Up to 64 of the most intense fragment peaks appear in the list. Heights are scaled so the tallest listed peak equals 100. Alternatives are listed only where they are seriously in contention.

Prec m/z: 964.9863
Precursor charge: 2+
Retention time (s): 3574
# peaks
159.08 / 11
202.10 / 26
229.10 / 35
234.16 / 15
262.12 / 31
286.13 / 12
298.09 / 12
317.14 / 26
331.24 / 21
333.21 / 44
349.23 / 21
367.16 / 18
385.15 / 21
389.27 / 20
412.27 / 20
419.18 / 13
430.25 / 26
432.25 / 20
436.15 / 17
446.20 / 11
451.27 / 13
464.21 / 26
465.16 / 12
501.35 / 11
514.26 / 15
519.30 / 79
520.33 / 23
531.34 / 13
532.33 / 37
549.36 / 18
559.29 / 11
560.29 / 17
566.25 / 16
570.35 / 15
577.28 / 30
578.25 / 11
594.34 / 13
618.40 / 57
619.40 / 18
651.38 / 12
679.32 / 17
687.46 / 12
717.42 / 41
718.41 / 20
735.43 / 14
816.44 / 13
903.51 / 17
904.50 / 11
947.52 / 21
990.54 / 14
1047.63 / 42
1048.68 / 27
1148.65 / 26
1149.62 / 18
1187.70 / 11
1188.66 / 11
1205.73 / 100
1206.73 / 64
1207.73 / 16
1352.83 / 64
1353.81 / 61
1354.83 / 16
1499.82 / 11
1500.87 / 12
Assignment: IDSNFFGTGSSVVVSVADK, probability 0.99
Elemental formula: C85H133N21O30
Calculated monoisotopic mass: 1927.9527 Da
Explained intensity: 67%
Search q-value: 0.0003
Observed mass: 1927.958 Da
Order not shown by the fragments: I1-D2, S3-N4, D18-K19
Peaks accounted for: 1205.73 -> y13 | 519.30 -> y5 | 1206.73 -> y13+i | 1352.83 -> y14 | 1353.81 -> y14+i | 618.40 -> y6 | 333.21 -> y3 | 1047.63 -> y11 | 717.42 -> y7 | 229.10 -> b2 | 262.12 -> y2 | 577.28 -> b5 | 1048.68 -> y11+i | 1148.65 -> y12 | 430.25 -> b4 | 520.33 -> y5+i | 718.41 -> y7+i | 432.25 -> y4 | 412.27 -> b4-18 | 549.36 -> a5 | 619.40 -> y6+i | 1149.62 -> y12+i | 560.29 -> b5-17 | 903.51 -> y9 | 990.54 -> y10 | 816.44 -> y8 | 1500.87 -> y15+i | 298.09 -> b3-18 | 1499.82 -> y15 | 501.35 -> y5-18 | 1187.70 -> y13-18 | 559.29 -> b5-18 | 904.50 -> y9+i | 578.25 -> b5+i

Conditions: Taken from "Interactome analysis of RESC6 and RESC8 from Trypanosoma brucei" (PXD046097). The origin of the sample is Trypanosoma brucei. Sample details: strain: procyclic form 29-13; material: mitochondrial extract; extract: streptavidin pulldown of biotinylated proteins; genotype: RESC8-TurboID, RESC14 RNAi. enzyme=trypsin. Precursors were fragmented using HCD; instrument: Orbitrap Fusion Lumos. Expect fragment mass errors of up to 0.5 m/z.